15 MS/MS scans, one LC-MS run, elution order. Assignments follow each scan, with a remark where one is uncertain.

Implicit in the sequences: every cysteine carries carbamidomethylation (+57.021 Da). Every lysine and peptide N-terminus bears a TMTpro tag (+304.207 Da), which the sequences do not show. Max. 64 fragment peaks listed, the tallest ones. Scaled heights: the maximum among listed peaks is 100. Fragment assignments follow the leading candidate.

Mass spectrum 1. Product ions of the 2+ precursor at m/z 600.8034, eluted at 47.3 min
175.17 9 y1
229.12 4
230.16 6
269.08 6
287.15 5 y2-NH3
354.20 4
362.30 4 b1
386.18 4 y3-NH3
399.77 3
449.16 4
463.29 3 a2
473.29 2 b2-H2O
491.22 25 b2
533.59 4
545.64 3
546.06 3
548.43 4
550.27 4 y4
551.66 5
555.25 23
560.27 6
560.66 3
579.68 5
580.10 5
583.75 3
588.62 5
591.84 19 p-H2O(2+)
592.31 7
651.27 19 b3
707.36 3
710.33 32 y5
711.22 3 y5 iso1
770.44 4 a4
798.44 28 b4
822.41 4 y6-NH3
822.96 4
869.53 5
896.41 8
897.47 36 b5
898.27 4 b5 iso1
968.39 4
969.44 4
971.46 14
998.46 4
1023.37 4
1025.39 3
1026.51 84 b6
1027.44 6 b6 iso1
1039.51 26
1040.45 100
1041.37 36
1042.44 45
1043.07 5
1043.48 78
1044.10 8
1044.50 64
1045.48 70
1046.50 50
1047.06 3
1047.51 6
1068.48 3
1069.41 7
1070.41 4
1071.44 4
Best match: GECFVER
Reliability: 99%
Elemental formula: C45[13C]7H82N12[15N]2O16S
Precursor error: -0.6 ppm

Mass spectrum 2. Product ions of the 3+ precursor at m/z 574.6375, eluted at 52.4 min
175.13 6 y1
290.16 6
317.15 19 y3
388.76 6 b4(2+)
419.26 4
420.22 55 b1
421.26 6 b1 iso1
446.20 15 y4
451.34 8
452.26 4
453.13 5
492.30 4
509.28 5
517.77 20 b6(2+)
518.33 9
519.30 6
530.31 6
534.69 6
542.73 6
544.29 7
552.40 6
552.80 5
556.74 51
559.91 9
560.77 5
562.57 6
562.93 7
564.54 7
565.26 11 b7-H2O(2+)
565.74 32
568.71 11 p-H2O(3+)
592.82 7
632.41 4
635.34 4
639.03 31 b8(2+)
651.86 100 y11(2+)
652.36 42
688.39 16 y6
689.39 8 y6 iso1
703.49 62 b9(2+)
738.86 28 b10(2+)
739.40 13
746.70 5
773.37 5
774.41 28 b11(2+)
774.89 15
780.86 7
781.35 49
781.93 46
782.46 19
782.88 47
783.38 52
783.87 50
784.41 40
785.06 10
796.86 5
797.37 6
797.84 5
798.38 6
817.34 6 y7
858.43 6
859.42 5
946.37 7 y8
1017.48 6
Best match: DVTREEIEEAAR
Reliability: 99%
Elemental formula: C65[13C]7H121N19[15N]2O27
Precursor error: -0.6 ppm

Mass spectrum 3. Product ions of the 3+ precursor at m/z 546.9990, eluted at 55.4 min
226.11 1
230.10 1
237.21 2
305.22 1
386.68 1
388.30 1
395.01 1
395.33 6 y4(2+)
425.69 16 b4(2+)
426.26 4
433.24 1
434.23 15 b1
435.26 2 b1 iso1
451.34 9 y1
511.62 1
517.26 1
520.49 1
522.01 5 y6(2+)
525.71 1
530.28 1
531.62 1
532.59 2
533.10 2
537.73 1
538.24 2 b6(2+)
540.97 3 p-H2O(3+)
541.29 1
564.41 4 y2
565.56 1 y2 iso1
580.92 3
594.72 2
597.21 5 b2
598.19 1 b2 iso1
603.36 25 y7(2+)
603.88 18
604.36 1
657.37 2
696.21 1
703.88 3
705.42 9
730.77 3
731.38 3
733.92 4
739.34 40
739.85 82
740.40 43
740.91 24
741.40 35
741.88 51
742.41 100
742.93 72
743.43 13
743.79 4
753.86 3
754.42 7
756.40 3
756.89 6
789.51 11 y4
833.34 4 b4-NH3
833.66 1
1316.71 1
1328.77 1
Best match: EYPRPQLK
Reliability: 90%
Elemental formula: C63[13C]14H125N15[15N]4O19
Precursor error: +0.1 ppm

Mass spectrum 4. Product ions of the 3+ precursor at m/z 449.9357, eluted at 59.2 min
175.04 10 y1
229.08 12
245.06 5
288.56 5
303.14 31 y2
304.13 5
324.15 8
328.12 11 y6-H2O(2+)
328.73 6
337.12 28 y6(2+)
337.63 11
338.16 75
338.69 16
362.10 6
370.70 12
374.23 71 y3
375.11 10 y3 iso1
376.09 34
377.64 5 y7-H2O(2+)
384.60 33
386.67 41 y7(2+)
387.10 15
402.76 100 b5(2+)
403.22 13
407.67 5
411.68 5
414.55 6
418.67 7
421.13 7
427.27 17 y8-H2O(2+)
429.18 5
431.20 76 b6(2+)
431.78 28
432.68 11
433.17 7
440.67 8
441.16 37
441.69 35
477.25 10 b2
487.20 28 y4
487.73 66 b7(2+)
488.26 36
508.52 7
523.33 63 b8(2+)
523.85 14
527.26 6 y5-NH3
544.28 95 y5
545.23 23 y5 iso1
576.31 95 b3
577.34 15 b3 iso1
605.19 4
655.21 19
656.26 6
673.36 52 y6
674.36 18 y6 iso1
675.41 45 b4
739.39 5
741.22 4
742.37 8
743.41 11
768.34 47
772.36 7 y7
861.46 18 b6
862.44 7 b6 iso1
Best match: TAVVEGLAQR
Reliability: 99%
Elemental formula: C52[13C]7H103N15[15N]2O18
Precursor error: +0.8 ppm

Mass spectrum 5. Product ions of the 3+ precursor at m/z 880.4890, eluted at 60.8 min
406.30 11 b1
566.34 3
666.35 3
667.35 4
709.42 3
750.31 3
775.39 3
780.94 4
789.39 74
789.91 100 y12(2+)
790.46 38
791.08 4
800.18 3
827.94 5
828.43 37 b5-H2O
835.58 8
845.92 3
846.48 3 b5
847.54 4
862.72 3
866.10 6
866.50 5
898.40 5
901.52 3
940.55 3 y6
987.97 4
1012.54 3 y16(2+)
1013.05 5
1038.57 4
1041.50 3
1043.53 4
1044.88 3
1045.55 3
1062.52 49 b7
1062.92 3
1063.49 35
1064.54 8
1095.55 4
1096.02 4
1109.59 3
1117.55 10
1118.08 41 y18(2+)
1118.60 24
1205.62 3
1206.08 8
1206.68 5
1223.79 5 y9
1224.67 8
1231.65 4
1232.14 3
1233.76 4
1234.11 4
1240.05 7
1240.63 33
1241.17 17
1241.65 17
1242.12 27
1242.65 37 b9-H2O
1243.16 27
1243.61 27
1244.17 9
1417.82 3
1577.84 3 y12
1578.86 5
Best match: TPITETDPTRPVSPYGATK
Reliability: 90%
Elemental formula: C105[13C]14H193N25[15N]4O37
Precursor error: -0.4 ppm

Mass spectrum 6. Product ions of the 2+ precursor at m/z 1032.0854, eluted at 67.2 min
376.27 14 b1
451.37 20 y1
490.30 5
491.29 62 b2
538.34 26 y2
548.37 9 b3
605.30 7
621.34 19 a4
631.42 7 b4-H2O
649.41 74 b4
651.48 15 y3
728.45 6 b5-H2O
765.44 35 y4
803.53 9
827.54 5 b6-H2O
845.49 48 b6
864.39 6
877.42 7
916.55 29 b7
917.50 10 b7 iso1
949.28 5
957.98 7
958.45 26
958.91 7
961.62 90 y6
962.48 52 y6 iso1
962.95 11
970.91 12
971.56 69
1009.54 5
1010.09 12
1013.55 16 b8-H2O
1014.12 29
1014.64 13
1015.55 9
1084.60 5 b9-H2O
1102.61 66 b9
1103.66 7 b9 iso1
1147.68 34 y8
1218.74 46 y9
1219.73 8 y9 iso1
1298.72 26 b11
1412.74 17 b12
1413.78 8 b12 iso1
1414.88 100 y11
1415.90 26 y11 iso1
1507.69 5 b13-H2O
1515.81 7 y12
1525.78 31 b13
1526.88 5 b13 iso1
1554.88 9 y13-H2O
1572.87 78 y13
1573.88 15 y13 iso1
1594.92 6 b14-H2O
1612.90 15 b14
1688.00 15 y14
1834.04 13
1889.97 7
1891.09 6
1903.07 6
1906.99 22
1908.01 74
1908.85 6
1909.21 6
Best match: ADGTPVADAPVNLSK
Reliability: 99%
Elemental formula: C78[13C]14H153N19[15N]4O29
Precursor error: +0.3 ppm

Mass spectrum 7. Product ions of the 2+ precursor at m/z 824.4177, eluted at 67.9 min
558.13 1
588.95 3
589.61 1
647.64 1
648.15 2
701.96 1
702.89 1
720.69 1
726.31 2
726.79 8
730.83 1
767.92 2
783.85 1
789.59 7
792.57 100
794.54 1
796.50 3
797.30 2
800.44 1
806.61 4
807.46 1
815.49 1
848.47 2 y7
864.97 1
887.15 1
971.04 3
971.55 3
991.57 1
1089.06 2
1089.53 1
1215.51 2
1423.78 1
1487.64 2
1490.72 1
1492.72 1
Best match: QYGM[+15.9949]PWYAGVR
Reliability: 60%
Other contenders: another sequence or form (prob. 40%)

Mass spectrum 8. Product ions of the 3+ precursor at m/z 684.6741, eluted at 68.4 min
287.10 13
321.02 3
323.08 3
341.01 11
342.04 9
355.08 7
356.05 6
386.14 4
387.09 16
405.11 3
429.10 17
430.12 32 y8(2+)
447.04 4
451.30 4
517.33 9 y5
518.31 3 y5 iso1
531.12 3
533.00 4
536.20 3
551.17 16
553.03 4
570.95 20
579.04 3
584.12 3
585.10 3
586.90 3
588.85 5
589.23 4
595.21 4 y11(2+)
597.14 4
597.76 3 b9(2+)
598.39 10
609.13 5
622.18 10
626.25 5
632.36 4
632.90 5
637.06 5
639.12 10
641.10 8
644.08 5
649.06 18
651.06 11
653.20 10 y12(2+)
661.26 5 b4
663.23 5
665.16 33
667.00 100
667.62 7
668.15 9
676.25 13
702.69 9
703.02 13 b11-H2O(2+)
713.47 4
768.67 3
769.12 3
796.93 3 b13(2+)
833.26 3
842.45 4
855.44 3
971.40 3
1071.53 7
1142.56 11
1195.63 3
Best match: GAEVSDDDTLDLGADVR
Reliability: 90%
Elemental formula: C78[13C]7H139N21[15N]2O35
Precursor error: +1.2 ppm

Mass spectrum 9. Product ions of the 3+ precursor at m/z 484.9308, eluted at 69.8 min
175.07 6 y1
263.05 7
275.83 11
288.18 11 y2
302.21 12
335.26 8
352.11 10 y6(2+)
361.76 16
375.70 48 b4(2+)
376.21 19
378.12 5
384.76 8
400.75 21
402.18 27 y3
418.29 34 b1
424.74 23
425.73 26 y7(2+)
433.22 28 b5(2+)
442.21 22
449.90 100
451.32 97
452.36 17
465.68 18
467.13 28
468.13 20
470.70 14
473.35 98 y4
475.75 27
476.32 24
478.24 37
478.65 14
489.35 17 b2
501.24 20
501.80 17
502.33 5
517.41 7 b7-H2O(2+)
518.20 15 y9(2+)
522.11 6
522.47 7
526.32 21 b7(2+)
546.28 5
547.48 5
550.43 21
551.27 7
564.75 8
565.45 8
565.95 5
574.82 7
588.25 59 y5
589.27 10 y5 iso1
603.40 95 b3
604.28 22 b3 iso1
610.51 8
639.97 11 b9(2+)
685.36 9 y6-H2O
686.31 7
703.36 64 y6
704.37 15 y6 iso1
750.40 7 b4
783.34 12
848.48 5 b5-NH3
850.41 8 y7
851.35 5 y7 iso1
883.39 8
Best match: LANFDDANLR
Reliability: 99%
Elemental formula: C57[13C]7H102N16[15N]2O20
Precursor error: +0.9 ppm

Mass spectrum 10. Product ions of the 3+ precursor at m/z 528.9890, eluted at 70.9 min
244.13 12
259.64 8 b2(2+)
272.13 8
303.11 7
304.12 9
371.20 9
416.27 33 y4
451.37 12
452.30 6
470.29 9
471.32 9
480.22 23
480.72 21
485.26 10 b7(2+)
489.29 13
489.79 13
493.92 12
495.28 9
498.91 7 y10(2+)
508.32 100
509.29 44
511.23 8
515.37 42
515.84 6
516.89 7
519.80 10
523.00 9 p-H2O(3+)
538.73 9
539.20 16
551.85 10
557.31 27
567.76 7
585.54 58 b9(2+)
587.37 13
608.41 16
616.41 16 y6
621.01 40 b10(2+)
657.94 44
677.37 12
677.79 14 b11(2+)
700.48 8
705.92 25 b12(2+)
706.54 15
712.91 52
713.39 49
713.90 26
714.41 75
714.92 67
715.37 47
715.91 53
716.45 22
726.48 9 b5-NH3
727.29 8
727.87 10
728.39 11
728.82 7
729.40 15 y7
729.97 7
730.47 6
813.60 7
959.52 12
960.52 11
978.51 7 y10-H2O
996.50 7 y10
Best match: GRAPGIIAEALGR
Reliability: 99%
Elemental formula: C63[13C]7H122N20[15N]2O19
Precursor error: +1.2 ppm

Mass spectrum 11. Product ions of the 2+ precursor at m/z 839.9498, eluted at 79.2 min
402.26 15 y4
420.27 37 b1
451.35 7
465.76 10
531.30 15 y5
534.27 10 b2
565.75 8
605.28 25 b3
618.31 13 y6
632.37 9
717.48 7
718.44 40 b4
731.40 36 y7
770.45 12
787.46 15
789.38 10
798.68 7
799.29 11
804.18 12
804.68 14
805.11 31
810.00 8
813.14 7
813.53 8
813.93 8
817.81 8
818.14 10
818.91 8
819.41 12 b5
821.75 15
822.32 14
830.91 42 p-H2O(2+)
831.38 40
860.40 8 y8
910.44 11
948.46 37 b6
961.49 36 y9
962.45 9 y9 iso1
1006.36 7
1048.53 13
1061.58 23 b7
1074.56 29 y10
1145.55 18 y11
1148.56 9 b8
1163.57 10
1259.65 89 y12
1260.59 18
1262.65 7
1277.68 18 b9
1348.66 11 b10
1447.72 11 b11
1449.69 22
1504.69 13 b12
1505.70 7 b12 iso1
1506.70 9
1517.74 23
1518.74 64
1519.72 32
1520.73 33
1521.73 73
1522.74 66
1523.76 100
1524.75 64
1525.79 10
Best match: DNAITELSEAVGR
Reliability: 99%
Elemental formula: C64[13C]7H120N18[15N]2O26
Precursor error: -0.5 ppm

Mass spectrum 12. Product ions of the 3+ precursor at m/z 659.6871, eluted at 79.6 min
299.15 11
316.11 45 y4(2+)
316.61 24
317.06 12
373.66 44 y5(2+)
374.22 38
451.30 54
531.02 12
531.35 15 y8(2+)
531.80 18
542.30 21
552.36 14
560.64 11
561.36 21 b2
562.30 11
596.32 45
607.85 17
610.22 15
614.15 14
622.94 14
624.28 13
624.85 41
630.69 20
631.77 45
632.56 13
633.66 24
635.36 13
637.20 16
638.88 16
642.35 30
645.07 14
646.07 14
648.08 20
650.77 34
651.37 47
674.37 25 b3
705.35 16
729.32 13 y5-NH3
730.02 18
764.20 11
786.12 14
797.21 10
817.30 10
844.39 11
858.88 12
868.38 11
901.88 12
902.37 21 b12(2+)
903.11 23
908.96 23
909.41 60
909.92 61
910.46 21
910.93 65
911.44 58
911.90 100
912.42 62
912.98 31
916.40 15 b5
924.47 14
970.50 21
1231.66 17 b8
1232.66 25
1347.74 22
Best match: QQLLESIDDWNRR
Reliability: 90%
Elemental formula: C79[13C]7H138N24[15N]2O27
Precursor error: -0.3 ppm

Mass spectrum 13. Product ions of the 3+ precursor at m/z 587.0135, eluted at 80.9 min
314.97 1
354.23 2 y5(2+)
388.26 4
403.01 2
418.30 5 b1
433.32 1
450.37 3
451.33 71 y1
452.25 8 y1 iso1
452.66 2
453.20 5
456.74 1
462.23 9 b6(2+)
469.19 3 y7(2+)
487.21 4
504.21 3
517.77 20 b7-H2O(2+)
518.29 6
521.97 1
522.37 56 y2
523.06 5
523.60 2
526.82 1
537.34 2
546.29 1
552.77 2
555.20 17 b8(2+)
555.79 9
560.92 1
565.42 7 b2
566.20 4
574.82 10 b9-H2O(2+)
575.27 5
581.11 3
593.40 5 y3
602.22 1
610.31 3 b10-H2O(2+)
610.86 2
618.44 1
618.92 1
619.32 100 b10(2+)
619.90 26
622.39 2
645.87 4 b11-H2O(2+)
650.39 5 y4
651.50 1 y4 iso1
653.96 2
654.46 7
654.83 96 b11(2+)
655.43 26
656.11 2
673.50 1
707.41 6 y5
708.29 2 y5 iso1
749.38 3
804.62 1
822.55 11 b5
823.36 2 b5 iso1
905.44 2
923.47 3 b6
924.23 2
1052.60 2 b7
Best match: LFGSLTEGGAAK
Reliability: 99%
Elemental formula: C67[13C]14H133N15[15N]4O23
Precursor error: +0.8 ppm

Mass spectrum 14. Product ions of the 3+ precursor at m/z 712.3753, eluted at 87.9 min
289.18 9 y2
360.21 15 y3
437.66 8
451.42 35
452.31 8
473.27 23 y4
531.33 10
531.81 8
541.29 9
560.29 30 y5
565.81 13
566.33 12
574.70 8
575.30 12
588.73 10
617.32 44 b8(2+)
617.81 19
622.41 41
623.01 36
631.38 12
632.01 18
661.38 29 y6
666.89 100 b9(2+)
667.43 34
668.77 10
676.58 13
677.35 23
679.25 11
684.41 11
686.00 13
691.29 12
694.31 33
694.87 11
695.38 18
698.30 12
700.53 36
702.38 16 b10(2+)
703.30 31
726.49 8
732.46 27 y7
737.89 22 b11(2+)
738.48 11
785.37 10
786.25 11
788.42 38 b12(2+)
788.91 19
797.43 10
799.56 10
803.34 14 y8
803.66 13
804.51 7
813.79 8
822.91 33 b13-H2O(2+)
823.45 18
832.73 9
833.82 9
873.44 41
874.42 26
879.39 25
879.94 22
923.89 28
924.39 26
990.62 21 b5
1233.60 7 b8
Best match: FVEFYGEGVAATSLANR
Reliability: 90%
Elemental formula: C91[13C]7H148N22[15N]2O29
Precursor error: +1.0 ppm

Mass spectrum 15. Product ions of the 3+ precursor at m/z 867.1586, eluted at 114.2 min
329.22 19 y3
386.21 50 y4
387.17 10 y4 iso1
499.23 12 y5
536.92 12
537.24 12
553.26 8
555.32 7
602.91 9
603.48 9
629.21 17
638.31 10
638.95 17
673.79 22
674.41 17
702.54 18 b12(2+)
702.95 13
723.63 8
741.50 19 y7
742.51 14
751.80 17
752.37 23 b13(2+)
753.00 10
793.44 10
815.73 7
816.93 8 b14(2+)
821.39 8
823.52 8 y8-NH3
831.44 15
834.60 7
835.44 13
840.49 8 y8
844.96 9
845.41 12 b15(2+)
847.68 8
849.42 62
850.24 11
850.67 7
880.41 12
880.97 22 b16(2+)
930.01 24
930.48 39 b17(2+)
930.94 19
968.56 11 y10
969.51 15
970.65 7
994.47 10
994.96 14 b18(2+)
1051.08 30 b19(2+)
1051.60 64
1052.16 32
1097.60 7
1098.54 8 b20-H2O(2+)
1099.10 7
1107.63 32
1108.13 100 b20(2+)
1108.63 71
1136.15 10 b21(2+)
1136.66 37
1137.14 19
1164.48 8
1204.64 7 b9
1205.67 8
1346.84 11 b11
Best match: TTVTLDAVVAAGVEGAVELIGPGR
Reliability: 90%
Elemental formula: C108[13C]7H196N28[15N]2O37
Precursor error: -0.5 ppm

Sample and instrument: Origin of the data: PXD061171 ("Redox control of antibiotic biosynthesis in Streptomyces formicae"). Source species: Streptomyces formicae. The enzyme used for digestion was trypsin. Instrument and fragmentation method: Orbitrap Eclipse, CID. Expect fragment mass errors of up to 0.5 m/z.